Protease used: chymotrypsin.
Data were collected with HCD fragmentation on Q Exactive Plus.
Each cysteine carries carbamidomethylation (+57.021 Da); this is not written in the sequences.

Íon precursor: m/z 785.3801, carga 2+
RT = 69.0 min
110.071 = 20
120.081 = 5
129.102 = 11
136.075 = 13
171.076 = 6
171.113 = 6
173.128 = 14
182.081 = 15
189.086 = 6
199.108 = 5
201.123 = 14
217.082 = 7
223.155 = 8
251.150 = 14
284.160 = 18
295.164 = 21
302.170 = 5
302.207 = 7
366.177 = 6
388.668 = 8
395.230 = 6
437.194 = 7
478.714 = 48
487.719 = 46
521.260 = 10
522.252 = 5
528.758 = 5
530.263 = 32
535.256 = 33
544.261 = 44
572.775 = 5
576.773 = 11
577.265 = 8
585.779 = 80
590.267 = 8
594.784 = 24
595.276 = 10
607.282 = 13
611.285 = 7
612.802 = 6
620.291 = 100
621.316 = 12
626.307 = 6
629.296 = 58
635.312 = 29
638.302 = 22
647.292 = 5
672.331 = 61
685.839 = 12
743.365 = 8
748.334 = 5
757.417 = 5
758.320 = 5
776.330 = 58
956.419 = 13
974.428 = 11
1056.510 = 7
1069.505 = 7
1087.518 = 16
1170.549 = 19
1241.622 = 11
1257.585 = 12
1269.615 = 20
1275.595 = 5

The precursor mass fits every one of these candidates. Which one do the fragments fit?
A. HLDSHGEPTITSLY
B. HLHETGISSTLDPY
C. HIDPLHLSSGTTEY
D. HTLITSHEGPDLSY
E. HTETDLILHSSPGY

Answer A: HLDSHGEPTITSLY. Matched b and y ions: 16 for A, 2 for B, 3 for C, 2 for D and 1 for E.

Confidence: almost certain
Identified fragments:
mz,ion
585.779,b11-H2O(2+)
776.330,b7
629.296,b12-H2O(2+)
478.714,b9-H2O(2+)
487.719,b9(2+)
544.261,b10(2+)
535.256,b10-H2O(2+)
594.784,b11(2+)
638.302,b12(2+)
295.164,y2
110.071,Imm-H
1170.549,b11-H2O
284.160,ITS-H2O internal
1087.518,b10
182.081,y1
201.123,SL internal
251.150,b2
173.128,SL-CO internal
136.075,Imm-Y
956.419,b9-H2O
1257.585,b12-H2O
685.839,b13-H2O(2+)
974.428,b9
223.155,a2
388.668,b7(2+)
590.267,b5
1069.505,b10-H2O
437.194,b8(2+)
171.113,PT-CO internal
366.177,b3
171.076,TS-H2O internal
189.086,TS internal
1275.595,b12
302.170,ITS internal
199.108,PT internal
748.334,a7
758.320,b7-H2O
647.292,b6